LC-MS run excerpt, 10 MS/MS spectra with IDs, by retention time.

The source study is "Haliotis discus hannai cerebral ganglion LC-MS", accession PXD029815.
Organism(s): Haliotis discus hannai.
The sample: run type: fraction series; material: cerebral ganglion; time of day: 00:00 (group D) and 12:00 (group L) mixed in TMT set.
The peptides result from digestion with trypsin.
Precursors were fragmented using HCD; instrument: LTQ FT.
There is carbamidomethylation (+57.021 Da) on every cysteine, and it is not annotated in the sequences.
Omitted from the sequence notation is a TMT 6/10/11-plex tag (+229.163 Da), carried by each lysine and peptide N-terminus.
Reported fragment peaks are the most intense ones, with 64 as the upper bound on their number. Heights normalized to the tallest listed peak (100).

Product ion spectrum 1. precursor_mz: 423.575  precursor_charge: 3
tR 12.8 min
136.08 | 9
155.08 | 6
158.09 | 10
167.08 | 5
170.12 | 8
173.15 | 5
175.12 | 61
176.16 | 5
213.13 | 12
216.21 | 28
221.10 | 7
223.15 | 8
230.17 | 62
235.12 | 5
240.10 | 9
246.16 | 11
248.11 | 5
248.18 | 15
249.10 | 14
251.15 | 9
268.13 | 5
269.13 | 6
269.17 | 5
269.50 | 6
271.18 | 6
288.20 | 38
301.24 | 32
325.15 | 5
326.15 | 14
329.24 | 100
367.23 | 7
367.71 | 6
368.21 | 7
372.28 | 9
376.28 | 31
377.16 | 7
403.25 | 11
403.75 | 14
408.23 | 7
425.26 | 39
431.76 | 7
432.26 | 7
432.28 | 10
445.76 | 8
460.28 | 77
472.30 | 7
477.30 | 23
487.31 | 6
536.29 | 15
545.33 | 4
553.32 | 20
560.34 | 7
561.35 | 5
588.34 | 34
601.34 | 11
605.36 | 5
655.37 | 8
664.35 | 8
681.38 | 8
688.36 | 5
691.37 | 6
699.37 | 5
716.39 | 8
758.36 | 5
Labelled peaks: 329.24 -> b1, 460.28 -> b2, 230.17 -> intact tag, 175.12 -> y1, 425.26 -> y3, 288.20 -> y2, 588.34 -> b3, 301.24 -> a1, 553.32 -> y4, 536.29 -> y4-NH3, 213.13 -> y3++, 158.09 -> y1-NH3, 432.28 -> a2, 251.15 -> int. HL, 223.15 -> int. HL-CO, 716.39 -> b4, 664.35 -> y5-NH3, 681.38 -> y5, 560.34 -> a3, 408.23 -> y3-NH3, 271.18 -> y2-NH3, 699.37 -> b4-NH3
Candidate: VMQQQHLR
Reliability: near certain, 99%
Modified residues: only the fixed ones
Formula: C51[13C]4H94N17[15N]O14S
Monoisotopic mass: 1267.7022 Da
Bond coverage: 7 of 7

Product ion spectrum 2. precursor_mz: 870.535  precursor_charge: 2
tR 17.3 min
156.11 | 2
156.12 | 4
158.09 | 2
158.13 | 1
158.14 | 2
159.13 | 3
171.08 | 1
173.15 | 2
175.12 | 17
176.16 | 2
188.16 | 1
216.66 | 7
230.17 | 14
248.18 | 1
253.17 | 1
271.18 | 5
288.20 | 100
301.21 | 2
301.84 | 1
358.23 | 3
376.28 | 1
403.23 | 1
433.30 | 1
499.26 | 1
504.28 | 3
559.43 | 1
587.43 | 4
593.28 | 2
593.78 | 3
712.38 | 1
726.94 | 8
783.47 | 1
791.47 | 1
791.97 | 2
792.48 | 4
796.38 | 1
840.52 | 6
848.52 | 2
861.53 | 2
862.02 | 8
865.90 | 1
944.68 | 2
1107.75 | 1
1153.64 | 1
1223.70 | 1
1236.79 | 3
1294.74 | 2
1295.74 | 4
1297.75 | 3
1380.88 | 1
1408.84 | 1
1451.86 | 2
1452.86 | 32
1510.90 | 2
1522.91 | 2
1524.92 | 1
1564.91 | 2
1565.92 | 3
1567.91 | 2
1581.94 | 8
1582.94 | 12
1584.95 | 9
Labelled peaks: 288.20 -> y2, 1452.86 -> b6, 175.12 -> y1, 230.17 -> intact tag, 862.02 -> prec-NH3++, 726.94 -> b6++, 271.18 -> y2-NH3, 587.43 -> b1, 1236.79 -> b4, 504.28 -> y4, 861.53 -> prec-H2O++, 944.68 -> b2, 158.09 -> y1-NH3, 783.47 -> b7++, 559.43 -> a1, 1107.75 -> b3, 1153.64 -> y7, 403.23 -> y3, 796.38 -> y6
Candidate: KKYETDIR
Reliability: near certain, 99%
Modified residues: only the fixed ones
Formula: C70[13C]12H137N16[15N]3O21
Monoisotopic mass: 1739.0550 Da
Bond coverage: 7 of 7

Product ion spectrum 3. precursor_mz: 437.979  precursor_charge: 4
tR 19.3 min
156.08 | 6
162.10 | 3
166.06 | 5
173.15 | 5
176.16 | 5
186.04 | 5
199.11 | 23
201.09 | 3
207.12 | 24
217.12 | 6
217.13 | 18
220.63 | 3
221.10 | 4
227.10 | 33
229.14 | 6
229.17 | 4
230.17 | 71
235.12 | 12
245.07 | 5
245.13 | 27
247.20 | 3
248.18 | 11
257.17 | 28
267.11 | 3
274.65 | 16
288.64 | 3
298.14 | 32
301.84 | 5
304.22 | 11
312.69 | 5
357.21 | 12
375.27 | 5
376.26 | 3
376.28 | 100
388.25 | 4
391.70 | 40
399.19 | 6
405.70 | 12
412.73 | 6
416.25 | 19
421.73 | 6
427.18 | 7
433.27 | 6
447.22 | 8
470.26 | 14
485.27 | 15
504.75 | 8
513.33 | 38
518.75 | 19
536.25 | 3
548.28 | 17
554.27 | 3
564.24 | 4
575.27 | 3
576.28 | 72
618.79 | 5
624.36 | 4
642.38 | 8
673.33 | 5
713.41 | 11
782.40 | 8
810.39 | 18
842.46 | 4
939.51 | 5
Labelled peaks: 376.28 -> y1, 576.28 -> b2, 230.17 -> intact tag, 513.33 -> y2, 227.10 -> int. PE, 298.14 -> int. PEA, 257.17 -> y2++, 207.12 -> int. PH-CO, 199.11 -> int. PE-CO, 518.75 -> b6++, 416.25 -> b1, 810.39 -> b4, 548.28 -> a2, 470.26 -> y6++, 405.70 -> b4++, 235.12 -> int. PH, 357.21 -> y4++, 713.41 -> y4, 782.40 -> a4, 642.38 -> y3, 427.18 -> int. PEAE, 421.73 -> y5++, 412.73 -> y5-H2O++, 312.69 -> y3-H2O++, 618.79 -> b8++, 939.51 -> y6, 673.33 -> b3, 388.25 -> a1, 564.24 -> int. PEAEH, 624.36 -> y3-H2O, 842.46 -> y5, 554.27 -> b7++, 201.09 -> int. EA, 267.11 -> int. EH
Candidate: WCPHPEAEHK
Reliability: near certain, 99%
Modified residues: only the fixed ones
Formula: C73[13C]8H119N19[15N]2O20S
Monoisotopic mass: 1747.8870 Da
Bond coverage: 9 of 9

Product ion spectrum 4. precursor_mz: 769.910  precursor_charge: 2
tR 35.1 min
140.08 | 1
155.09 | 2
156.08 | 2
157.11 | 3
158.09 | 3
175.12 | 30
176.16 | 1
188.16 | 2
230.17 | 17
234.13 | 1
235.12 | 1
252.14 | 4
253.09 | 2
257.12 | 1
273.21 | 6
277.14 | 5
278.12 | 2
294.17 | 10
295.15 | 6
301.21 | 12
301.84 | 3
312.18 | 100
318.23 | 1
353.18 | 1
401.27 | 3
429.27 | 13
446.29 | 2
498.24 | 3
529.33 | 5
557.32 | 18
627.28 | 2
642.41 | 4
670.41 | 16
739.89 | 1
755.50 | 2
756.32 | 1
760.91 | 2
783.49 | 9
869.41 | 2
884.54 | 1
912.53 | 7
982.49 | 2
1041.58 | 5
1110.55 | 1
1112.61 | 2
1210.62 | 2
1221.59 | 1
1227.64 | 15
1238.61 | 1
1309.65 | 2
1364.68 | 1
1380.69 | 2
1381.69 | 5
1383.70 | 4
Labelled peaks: 312.18 -> y2, 175.12 -> y1, 557.32 -> b3, 230.17 -> intact tag, 670.41 -> b4, 1227.64 -> b9, 429.27 -> b2, 301.21 -> b1, 294.17 -> y2-H2O, 783.49 -> b5, 912.53 -> b6, 273.21 -> a1, 295.15 -> y2-NH3, 529.33 -> a3, 1041.58 -> b7, 642.41 -> a4, 401.27 -> a2, 157.11 -> y1-H2O, 498.24 -> y4, 158.09 -> y1-NH3, 1112.61 -> b8, 627.28 -> y5, 760.91 -> prec-H2O++, 869.41 -> y7, 982.49 -> y8, 253.09 -> int. DH, 755.50 -> a5, 1210.62 -> b9-NH3, 756.32 -> y6, 1110.55 -> y9, 1221.59 -> y10-NH3, 884.54 -> a6, 257.12 -> int. QQ, 1238.61 -> y10
Candidate: AQQLIEEADHR
Reliability: near certain, 99%
Modified residues: only the fixed ones
Formula: C62[13C]4H108N19[15N]O22
Monoisotopic mass: 1537.8052 Da
Bond coverage: 10 of 10

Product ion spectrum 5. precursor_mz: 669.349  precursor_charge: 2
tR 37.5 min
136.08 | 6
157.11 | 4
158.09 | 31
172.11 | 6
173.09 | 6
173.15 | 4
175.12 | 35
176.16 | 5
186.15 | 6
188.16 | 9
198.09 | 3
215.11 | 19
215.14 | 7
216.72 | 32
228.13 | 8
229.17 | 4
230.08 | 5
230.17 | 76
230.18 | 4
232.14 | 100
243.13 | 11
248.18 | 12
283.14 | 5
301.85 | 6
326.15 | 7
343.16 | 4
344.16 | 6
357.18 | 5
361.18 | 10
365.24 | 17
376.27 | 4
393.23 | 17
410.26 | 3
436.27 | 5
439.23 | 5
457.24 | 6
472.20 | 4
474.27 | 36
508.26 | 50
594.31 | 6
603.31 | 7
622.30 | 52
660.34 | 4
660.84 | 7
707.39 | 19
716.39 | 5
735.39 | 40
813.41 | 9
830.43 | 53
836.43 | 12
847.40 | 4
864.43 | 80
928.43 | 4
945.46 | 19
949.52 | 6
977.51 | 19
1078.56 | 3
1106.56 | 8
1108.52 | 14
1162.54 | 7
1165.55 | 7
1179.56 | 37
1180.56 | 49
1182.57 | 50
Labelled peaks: 232.14 -> y2, 864.43 -> b5, 230.17 -> intact tag, 830.43 -> y7, 622.30 -> b3, 508.26 -> b2, 735.39 -> b4, 474.27 -> y4, 175.12 -> y1, 158.09 -> y1-NH3, 707.39 -> a4, 945.46 -> y8, 977.51 -> b6, 215.11 -> y2-NH3, 365.24 -> a1, 393.23 -> b1, 836.43 -> a5, 243.13 -> int. LE, 361.18 -> y3, 813.41 -> y7-NH3, 1106.56 -> b7, 228.13 -> int. NL, 215.14 -> int. LE-CO, 603.31 -> y5, 660.84 -> prec-NH3++, 136.08 -> immonium Y, 594.31 -> a3, 457.24 -> y4-NH3, 949.52 -> a6, 344.16 -> y3-NH3, 357.18 -> int. NLE, 716.39 -> y6, 230.08 -> int. DN, 928.43 -> y8-NH3, 660.34 -> prec-H2O++, 847.40 -> b5-NH3, 472.20 -> int. DNLE, 343.16 -> int. DNL, 157.11 -> y1-H2O, 1078.56 -> a7
Candidate: YDNLELEGR
Reliability: near certain, 99%
Modified residues: only the fixed ones
Formula: C55[13C]4H93N14[15N]O20
Monoisotopic mass: 1336.6826 Da
Bond coverage: 8 of 8

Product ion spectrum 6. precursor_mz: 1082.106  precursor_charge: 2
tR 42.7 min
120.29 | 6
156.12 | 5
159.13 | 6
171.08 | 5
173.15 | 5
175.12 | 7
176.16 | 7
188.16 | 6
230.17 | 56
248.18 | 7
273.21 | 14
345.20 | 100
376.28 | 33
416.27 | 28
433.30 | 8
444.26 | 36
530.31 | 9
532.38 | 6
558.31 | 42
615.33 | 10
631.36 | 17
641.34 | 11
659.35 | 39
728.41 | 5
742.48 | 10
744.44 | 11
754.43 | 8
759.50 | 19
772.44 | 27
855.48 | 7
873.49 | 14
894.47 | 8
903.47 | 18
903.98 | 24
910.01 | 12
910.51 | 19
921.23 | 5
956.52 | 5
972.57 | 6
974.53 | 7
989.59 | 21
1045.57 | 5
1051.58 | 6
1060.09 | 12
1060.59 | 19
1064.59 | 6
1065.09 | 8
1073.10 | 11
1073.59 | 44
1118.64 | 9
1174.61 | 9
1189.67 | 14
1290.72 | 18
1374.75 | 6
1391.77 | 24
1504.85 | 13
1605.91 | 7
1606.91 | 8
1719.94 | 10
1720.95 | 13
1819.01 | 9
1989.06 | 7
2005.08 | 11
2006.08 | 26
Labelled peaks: 345.20 -> b1, 230.17 -> intact tag, 1073.59 -> prec-NH3++, 558.31 -> b3, 659.35 -> b4, 444.26 -> b2, 376.28 -> y1, 416.27 -> a2, 772.44 -> b5, 1391.77 -> y10, 989.59 -> y6, 910.51 -> y14++ 13C, 759.50 -> y4, 1290.72 -> y9, 631.36 -> a4, 873.49 -> b6, 1189.67 -> y8, 1504.85 -> y11, 1720.95 -> y13 13C, 910.01 -> y14++, 1073.10 -> prec-H2O++, 641.34 -> b4-H2O, 744.44 -> a5, 742.48 -> y4-NH3, 1719.94 -> y13, 530.31 -> a3, 1118.64 -> y7, 1819.01 -> y14, 1174.61 -> b9, 754.43 -> b5-H2O, 1606.91 -> y12 13C, 894.47 -> b14++, 855.48 -> b6-H2O, 1605.91 -> y12, 974.53 -> b7, 532.38 -> y2, 972.57 -> y6-NH3, 1374.75 -> y10-NH3, 1045.57 -> b8, 956.52 -> b7-H2O
Candidate: DVNTLTTAETENLRK
Reliability: near certain, 99%
Modified residues: only the fixed ones
Formula: C86[13C]8H161N23[15N]2O32
Monoisotopic mass: 2162.1949 Da
Bond coverage: 12 of 14

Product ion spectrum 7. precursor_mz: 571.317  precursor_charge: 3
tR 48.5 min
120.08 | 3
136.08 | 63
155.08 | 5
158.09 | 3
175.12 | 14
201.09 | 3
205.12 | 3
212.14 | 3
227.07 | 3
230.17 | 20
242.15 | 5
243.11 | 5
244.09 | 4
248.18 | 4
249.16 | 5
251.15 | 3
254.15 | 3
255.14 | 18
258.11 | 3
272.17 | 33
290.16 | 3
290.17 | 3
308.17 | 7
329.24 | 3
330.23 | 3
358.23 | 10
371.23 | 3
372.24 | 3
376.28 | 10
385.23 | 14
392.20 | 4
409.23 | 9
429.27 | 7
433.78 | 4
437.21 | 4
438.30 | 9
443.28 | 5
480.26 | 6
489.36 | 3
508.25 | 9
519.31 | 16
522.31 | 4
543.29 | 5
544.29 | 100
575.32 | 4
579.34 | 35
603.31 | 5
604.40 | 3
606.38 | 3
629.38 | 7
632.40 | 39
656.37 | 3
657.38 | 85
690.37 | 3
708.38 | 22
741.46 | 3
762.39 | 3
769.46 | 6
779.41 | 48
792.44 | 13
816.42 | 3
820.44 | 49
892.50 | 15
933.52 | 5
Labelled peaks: 544.29 -> b3, 657.38 -> b4, 136.08 -> immonium Y, 820.44 -> b5, 779.41 -> y7, 579.34 -> y5, 272.17 -> y2, 708.38 -> y6, 230.17 -> intact tag, 255.14 -> y2-NH3, 892.50 -> y8, 175.12 -> y1, 792.44 -> a5, 358.23 -> b1, 409.23 -> y3, 429.27 -> b2, 629.38 -> a4, 308.17 -> int. GLH, 933.52 -> b6, 392.20 -> y3-NH3, 522.31 -> y4, 437.21 -> int. EGLH, 762.39 -> y7-NH3, 690.37 -> y6-H2O, 201.09 -> int. AE, 330.23 -> a1, 205.12 -> y3++, 251.15 -> int. LH, 258.11 -> int. AEG, 290.17 -> y5++, 158.09 -> y1-NH3
Candidate: QADLYIAEGLHPR
Reliability: near certain, 99%
Modified residues: only the fixed ones
Formula: C74[13C]4H123N20[15N]O22
Monoisotopic mass: 1710.9256 Da
Bond coverage: 12 of 12

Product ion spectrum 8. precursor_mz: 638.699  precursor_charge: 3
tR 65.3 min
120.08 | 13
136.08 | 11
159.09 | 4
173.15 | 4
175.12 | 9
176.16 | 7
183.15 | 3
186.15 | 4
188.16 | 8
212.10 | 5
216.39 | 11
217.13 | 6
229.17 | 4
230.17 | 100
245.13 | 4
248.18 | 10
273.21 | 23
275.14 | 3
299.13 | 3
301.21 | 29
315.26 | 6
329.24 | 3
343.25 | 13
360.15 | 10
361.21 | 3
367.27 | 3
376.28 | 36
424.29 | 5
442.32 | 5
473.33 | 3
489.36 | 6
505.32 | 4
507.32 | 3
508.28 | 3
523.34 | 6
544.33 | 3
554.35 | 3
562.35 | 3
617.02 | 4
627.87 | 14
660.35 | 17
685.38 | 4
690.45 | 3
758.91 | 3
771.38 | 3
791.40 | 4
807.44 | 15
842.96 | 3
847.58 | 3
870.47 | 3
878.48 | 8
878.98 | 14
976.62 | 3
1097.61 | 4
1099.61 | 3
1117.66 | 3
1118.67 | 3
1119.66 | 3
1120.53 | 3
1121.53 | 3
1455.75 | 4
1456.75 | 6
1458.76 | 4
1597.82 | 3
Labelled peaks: 230.17 -> intact tag, 376.28 -> y1, 301.21 -> b1, 273.21 -> a1, 660.35 -> b4, 807.44 -> y9++, 627.87 -> y6++, 120.08 -> immonium F, 360.15 -> int. PFD, 424.29 -> y3++, 685.38 -> y7++, 791.40 -> b5, 758.91 -> y8++, 847.58 -> y3, 562.35 -> y5++, 976.62 -> y4, 367.27 -> y2++
Candidate: APFDMFENKK
Reliability: near certain, 99%
Modified residues: only the fixed ones
Formula: C80[13C]12H143N16[15N]3O22S
Monoisotopic mass: 1913.0689 Da
Bond coverage: 9 of 9

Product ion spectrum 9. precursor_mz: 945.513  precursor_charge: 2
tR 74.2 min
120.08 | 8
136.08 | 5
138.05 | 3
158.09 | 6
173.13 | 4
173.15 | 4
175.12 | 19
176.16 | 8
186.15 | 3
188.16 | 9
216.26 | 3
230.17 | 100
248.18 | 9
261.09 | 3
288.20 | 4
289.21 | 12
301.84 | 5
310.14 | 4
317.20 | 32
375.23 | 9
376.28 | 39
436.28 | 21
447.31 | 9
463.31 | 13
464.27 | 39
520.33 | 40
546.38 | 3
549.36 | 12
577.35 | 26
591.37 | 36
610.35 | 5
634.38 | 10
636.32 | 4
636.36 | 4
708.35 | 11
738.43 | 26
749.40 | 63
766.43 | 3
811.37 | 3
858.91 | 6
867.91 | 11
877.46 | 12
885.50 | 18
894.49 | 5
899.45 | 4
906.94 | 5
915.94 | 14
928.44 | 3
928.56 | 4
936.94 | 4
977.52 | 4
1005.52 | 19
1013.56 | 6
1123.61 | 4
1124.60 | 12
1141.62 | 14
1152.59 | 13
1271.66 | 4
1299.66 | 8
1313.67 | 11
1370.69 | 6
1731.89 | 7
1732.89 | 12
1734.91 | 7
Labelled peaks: 230.17 -> intact tag, 749.40 -> b5, 520.33 -> y3, 464.27 -> b2, 376.28 -> y1, 591.37 -> y4, 317.20 -> b1, 577.35 -> b3, 738.43 -> y5, 436.28 -> a2, 1005.52 -> b7, 885.50 -> y6, 1141.62 -> y8, 463.31 -> y2, 1152.59 -> b8, 549.36 -> a3, 1124.60 -> y8-NH3, 877.46 -> b6, 289.21 -> a1, 1313.67 -> y10, 634.38 -> b4, 1299.66 -> b9, 120.08 -> immonium F, 1370.69 -> b10, 1013.56 -> y7, 977.52 -> a7, 1271.66 -> a9, 1123.61 -> y8-H2O
Candidate: SFLGDQQFFAGSK
Reliability: near certain, 99%
Modified residues: only the fixed ones
Formula: C82[13C]8H134N18[15N]2O24
Monoisotopic mass: 1889.0089 Da
Bond coverage: 12 of 12

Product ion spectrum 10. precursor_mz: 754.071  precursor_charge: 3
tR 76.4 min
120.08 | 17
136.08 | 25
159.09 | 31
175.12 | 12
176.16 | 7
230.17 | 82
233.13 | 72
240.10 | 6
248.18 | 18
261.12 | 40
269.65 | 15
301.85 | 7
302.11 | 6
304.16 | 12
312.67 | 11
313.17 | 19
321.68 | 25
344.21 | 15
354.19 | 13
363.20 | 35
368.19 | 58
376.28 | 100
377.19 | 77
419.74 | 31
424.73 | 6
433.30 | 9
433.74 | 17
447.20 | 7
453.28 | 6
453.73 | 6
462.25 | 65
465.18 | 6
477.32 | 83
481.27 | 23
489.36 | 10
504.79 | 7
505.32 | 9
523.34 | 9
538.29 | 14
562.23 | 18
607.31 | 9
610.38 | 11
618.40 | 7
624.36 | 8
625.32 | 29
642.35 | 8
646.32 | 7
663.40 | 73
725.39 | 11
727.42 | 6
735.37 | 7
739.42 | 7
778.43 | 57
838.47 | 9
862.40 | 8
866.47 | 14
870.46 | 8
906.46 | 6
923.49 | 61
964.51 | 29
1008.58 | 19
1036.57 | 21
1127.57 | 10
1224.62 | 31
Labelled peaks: 376.28 -> y1, 477.32 -> y2, 230.17 -> intact tag, 377.19 -> b5++, 663.40 -> y3, 233.13 -> int. PY-CO, 462.25 -> b7++, 923.49 -> b7, 368.19 -> b5-H2O++, 778.43 -> y4, 261.12 -> int. PY, 159.09 -> immonium W, 1224.62 -> y7, 964.51 -> y5, 625.32 -> b4, 136.08 -> immonium Y, 481.27 -> b2, 1036.57 -> b8, 1008.58 -> a8, 313.17 -> b4++, 562.23 -> int. PYWD, 433.74 -> b6++, 344.21 -> b1, 269.65 -> b3++, 538.29 -> b3, 866.47 -> b6, 304.16 -> b4-H2O++, 1127.57 -> y6, 838.47 -> a6, 607.31 -> b4-H2O, 447.20 -> int. PYW, 735.37 -> b5-H2O, 465.18 -> int. YWD, 302.11 -> int. WD, 453.73 -> b7-NH3++, 906.46 -> b7-NH3, 453.28 -> a2, 424.73 -> b6-H2O++
Candidate: NHGSQIGIPYWDWTK
Reliability: near certain, 99%
Modified residues: only the fixed ones
Formula: C100[13C]8H156N24[15N]2O27
Monoisotopic mass: 2259.1842 Da
Bond coverage: 14 of 14